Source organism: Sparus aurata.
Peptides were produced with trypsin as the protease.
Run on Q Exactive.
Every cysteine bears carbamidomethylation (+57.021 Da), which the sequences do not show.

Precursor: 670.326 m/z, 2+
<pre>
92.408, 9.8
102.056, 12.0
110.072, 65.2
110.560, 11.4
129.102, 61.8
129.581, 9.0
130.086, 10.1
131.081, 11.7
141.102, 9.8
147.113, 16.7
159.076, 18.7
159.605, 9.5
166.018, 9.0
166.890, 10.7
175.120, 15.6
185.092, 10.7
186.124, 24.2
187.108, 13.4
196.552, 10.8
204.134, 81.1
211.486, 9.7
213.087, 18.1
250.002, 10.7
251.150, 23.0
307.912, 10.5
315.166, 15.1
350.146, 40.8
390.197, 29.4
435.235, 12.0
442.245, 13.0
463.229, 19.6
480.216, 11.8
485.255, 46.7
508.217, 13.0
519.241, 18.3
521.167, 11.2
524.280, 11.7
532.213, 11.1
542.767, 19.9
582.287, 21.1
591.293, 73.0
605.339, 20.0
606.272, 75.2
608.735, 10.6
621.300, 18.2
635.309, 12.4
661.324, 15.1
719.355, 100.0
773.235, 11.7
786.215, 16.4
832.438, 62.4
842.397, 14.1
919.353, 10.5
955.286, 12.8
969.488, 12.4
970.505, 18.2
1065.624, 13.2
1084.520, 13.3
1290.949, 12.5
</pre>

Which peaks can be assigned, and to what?
Imm-E	102.056
Imm-H	110.072
y1-H2O	129.102
y1-NH3	130.086
a2	131.081
y1	147.113
b2	159.076
internal-SP	185.092
y2-H2O	186.124
y2-NH3	187.108
y2	204.134
internal-PD	213.087
internal-HI	251.150
y3-H2O	315.166
internal-PDH	350.146
y4	390.197
internal-PDHI	463.229
a5	480.216
y9 2+	485.255
b5	508.217
y5	519.241
y10 2+	542.767
y11-H2O 2+	582.287
y11 2+	591.293
y6	606.272
b6	621.300
precursor-H2O 2+	661.324
y7	719.355
y8	832.438
y10	1084.520

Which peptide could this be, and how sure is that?
ASPDHIISEGEGK
Conf.: 0.99
Not ruled out: none

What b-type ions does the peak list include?
b2, b5 and b6.

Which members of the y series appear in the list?
y1, y2, y4, y5, y6, y7, y8, y9, y10 and y11.

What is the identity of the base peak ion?
That peak, m/z 719.355, is y7: the last 7 residues (ISEGEGK), charge 1+.

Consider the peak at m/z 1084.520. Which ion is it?
The annotation at m/z 1084.520 is y10, which stands for the last 10 residues (DHIISEGEGK), charge 1+.